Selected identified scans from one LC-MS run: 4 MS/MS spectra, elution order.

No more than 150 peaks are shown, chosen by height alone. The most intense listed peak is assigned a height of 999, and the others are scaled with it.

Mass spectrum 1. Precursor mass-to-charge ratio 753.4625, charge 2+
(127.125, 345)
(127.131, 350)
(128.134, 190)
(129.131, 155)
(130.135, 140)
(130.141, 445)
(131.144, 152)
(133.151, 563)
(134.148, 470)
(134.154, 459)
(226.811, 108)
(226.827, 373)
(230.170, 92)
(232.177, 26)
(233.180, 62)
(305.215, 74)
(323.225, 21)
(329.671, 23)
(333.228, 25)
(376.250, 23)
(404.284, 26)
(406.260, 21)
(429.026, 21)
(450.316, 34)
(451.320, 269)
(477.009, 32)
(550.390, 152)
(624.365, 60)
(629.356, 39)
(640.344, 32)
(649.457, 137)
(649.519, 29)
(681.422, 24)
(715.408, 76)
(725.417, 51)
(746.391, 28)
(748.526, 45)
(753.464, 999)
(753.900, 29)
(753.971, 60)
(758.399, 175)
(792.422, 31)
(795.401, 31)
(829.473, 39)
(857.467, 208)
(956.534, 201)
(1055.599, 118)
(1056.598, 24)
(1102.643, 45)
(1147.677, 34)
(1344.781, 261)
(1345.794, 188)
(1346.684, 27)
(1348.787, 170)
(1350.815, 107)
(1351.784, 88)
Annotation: 753.464 -> precursor++, 133.151 -> tag reporter, 134.148 -> tag reporter, 134.154 -> tag reporter, 130.141 -> tag reporter, 127.131 -> tag reporter, 127.125 -> tag reporter, 451.320 -> y1+, 857.467 -> b6+, 956.534 -> b7+, 128.134 -> tag reporter, 758.399 -> b5+, 129.131 -> tag reporter, 550.390 -> y2+, 131.144 -> tag reporter, 130.135 -> tag reporter, 649.457 -> y3+, 1055.599 -> b8+, 305.215 -> cleaved tag, 753.971 -> precursor++ isotope, 748.526 -> y4+, 1102.643 -> y8+, 629.356 -> b4+, 829.473 -> a6+, 404.284 -> b1+, 1056.598 -> b8+ isotope
Candidates:
  (+304.21)-VD(-18.01)GAEVVVK(+304.21) (85%)
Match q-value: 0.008 | Observed mass: 1504.910 Da

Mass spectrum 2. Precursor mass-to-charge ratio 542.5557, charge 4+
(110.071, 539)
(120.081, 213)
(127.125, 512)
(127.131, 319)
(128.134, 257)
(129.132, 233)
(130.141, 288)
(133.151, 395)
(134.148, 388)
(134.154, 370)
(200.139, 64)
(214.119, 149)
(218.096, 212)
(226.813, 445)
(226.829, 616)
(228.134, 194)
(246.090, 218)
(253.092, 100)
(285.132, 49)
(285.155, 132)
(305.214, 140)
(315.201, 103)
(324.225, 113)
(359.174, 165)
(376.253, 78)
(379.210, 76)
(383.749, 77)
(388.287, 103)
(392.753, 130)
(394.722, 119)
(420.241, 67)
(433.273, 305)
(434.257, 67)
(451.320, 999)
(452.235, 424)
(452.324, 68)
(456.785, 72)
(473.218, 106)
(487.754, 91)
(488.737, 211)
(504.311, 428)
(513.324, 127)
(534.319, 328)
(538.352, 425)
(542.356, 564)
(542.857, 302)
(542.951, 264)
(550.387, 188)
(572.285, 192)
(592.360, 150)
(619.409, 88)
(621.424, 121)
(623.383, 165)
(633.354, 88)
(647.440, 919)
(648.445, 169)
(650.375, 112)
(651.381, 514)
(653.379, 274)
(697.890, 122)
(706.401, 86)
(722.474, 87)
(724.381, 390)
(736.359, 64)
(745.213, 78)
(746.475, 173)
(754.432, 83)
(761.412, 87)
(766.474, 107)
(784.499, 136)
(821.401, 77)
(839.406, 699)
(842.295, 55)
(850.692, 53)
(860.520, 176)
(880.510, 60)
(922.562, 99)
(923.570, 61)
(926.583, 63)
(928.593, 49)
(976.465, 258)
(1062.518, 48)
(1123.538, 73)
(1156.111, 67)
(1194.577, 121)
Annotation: 451.320 -> y1+, 647.440 -> y3+, 110.071 -> H immonium, 127.125 -> tag reporter, 133.151 -> tag reporter, 134.148 -> tag reporter, 134.154 -> tag reporter, 127.131 -> tag reporter, 130.141 -> tag reporter, 128.134 -> tag reporter, 129.132 -> tag reporter, 246.090 -> b2+, 218.096 -> a2+, 572.285 -> b5+, 550.387 -> y2+, 648.445 -> y3+ isotope, 359.174 -> b3+, 592.360 -> y8++, 305.214 -> cleaved tag, 784.499 -> y4+, 285.155 -> NVA internal, 392.753 -> y4++, 513.324 -> y6++, 697.890 -> y10-NH3++, 324.225 -> y3++, 473.218 -> b4+, 706.401 -> y10++, 754.432 -> y11-NH3++, 379.210 -> LQH internal, 456.785 -> y5++, 452.324 -> y1+ isotope
Candidates:
  NMINVALNNGTLQHPVK(+304.21) (99%)
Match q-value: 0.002 | Observed mass: 2166.194 Da

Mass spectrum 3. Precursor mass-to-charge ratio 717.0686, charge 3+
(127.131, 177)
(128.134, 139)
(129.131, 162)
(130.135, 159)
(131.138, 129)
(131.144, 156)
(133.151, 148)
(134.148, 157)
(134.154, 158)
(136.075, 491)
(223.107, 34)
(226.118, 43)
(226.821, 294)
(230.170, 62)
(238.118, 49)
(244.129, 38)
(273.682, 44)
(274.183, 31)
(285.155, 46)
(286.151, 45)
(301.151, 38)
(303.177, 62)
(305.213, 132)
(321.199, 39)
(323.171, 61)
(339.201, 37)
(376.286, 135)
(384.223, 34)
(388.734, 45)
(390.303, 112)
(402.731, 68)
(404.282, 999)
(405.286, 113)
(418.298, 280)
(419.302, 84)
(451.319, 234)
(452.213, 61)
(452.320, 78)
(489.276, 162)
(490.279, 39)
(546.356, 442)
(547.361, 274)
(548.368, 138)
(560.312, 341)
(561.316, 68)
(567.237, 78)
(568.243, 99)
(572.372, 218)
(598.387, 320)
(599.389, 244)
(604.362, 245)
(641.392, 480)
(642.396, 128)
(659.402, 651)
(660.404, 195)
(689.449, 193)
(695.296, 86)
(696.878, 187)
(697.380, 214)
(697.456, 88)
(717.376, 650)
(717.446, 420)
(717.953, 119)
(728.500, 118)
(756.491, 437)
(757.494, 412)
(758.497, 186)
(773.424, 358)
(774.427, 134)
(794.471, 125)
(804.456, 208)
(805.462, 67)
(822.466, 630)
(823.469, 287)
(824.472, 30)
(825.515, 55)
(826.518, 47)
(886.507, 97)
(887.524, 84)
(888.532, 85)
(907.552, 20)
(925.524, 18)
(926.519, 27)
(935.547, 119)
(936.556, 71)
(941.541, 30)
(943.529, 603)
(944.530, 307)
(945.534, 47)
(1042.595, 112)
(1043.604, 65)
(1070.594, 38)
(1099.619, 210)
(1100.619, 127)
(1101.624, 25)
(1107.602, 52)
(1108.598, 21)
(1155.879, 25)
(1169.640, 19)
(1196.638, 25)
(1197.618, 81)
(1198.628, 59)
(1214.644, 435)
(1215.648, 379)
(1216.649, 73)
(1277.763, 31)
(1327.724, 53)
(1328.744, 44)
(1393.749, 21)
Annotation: 404.282 -> b1+, 659.402 -> b4+, 822.466 -> b5+, 943.529 -> y9+, 136.075 -> Y immonium, 641.392 -> b4-H2O+, 1214.644 -> y12+, 1215.648 -> y12+ isotope, 773.424 -> y7+, 560.312 -> y5+, 944.530 -> y9+ isotope, 823.469 -> b5+ isotope, 572.372 -> b3+, 1099.619 -> y11+, 804.456 -> b5-H2O+, 660.404 -> b4+ isotope, 127.131 -> tag reporter, 129.131 -> tag reporter, 489.276 -> y4+, 130.135 -> tag reporter, 134.154 -> tag reporter, 134.148 -> tag reporter, 131.144 -> tag reporter, 133.151 -> tag reporter, 128.134 -> tag reporter, 376.286 -> a1+, 774.427 -> y7+ isotope, 305.213 -> cleaved tag, 131.138 -> tag reporter, 642.396 -> b4-H2O+ isotope, 1100.619 -> y11+ isotope, 794.471 -> a5+, 935.547 -> b6+, 405.286 -> b1+ isotope, 1042.595 -> y10+, 886.507 -> y8+, 1197.618 -> y12-NH3+, 1216.649 -> y12+ 2nd isotope, 936.556 -> b6+ isotope, 561.316 -> y5+ isotope, 805.462 -> b5-H2O+ isotope, 1043.604 -> y10+ isotope, 303.177 -> y2+, 1198.628 -> y12-NH3+ isotope, 1327.724 -> y13+, 1107.602 -> b8+, 945.534 -> y9+ 2nd isotope, 285.155 -> GLN internal, 286.151 -> y2-NH3+, 490.279 -> y4+ isotope, 384.223 -> VGLN internal, 824.472 -> b5+ 2nd isotope, 1101.624 -> y11+ 2nd isotope, 1196.638 -> y12-H2O+, 1108.598 -> b8+ isotope, 907.552 -> a6+, 925.524 -> y9-H2O+
Candidates:
  (+304.21)-VPASYIN(+0.98)GVGLNVASVQR (99%)
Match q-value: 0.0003 | Organism: Bdellovibrio bacteriovorus | Observed mass: 2148.184 Da

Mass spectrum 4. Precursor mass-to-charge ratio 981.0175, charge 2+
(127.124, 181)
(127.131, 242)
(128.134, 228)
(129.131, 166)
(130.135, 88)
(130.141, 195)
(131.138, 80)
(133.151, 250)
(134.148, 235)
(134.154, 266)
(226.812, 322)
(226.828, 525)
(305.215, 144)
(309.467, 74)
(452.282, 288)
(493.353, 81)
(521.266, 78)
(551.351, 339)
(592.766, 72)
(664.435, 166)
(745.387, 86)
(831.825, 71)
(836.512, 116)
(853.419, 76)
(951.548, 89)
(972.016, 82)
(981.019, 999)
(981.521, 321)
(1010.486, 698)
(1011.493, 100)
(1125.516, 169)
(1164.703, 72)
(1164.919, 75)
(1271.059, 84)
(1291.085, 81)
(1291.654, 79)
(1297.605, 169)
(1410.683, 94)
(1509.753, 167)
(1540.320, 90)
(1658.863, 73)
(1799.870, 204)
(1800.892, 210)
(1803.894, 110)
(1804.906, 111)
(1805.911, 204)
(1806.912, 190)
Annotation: 981.019 -> precursor++, 1010.486 -> y9+, 551.351 -> b2+, 981.521 -> precursor++ isotope, 452.282 -> b1+, 134.154 -> tag reporter, 133.151 -> tag reporter, 127.131 -> tag reporter, 134.148 -> tag reporter, 128.134 -> tag reporter, 130.141 -> tag reporter, 127.124 -> tag reporter, 1125.516 -> y10+, 1297.605 -> y12+, 1509.753 -> y14+, 129.131 -> tag reporter, 664.435 -> b3+, 305.215 -> cleaved tag, 836.512 -> b5+, 1011.493 -> y9+ isotope, 1410.683 -> y13+, 951.548 -> b6+, 130.135 -> tag reporter, 972.016 -> precursor-H2O++, 131.138 -> tag reporter
Candidates:
  (+304.21)-FVITAN(+0.98)GQTVFSESR (90%)
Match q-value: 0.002 | Observed mass: 1960.020 Da

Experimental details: The proteins were cleaved with trypsin. Acquisition instrument: Orbitrap Fusion Lumos.